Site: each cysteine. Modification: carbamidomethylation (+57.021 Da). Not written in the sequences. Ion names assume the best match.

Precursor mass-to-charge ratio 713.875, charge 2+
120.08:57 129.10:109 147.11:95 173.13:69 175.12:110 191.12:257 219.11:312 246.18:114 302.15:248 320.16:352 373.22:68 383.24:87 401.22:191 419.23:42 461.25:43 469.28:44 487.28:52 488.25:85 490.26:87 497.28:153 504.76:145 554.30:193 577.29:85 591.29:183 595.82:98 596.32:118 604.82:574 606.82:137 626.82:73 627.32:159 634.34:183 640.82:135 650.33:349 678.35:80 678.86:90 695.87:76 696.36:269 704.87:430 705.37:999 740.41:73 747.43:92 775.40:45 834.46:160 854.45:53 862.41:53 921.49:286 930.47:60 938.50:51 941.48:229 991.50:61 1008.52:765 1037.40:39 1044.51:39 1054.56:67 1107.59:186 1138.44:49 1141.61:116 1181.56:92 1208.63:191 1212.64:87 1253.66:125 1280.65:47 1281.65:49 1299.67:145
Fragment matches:
  147.11 y1
  246.18 y2
  383.24 y3
  497.28 y4
  634.34 y5
  747.43 y6
  834.46 y7
  921.49 y8
  461.25 y8^2
  1008.52 y9
  504.76 y9^2
  1107.59 y10
  554.30 y10^2
  1208.63 y11
  604.82 y11^2
  678.35 y12^2
  219.11 b2
  320.16 b3
  419.23 b4
  930.47 b9
  1044.51 b10
  1181.56 b11
  591.29 b11^2
  1280.65 b12
  640.82 b12^2
  129.10 y1-H2O
  991.50 y9-NH3
  595.82 y11-H2O^2
  302.15 b3-H2O
  401.22 b4-H2O
  488.25 b5-H2O
  775.40 b8-H2O
  191.12 a2
  704.87 p-H2O^2
  120.08 Imm-F
  596.32 y11-H2O^2 iso1
  1281.65 b12 iso1
Best hit: AFTVSSSLHNHVK
Assignment confidence: very high, 99%
Other contenders: none
Calculated monoisotopic mass: 1425.7365 Da; Intensity explained: 63%; Backbone bonds with an ion: 12 of 12; Neutral mass: 1425.735 Da; Residues the ladder does not order: none

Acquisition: Sample conditions: run type: standard. Frag. method: HCD. No biological sample was used; the peptides were synthesised.